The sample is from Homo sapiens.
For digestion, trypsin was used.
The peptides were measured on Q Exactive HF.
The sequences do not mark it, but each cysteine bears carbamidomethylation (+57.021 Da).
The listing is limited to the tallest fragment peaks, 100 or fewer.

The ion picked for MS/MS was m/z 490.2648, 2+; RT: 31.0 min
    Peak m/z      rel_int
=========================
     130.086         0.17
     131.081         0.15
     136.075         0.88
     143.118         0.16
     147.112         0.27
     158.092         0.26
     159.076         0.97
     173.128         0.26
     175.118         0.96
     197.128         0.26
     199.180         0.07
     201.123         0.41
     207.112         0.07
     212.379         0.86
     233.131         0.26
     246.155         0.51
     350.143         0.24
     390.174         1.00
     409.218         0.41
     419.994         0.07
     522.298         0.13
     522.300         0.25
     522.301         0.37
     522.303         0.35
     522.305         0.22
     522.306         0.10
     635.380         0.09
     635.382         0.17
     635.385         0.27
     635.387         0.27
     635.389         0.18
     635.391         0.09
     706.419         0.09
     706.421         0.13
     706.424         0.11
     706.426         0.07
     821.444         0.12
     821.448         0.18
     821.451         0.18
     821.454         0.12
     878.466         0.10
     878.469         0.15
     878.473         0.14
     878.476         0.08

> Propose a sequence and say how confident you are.
TGDIALAYR (prob. 0.95)

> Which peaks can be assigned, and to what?
a2 at 131.08, immonium Y at 136.08, y1-17 at 158.09, b2 at 159.08, y1 at 175.12, y3 at 409.22, y4 at 522.30, y6 at 706.42, y7 at 821.45, y8 at 878.47

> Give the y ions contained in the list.
y1, y3, y4, y6, y7 and y8.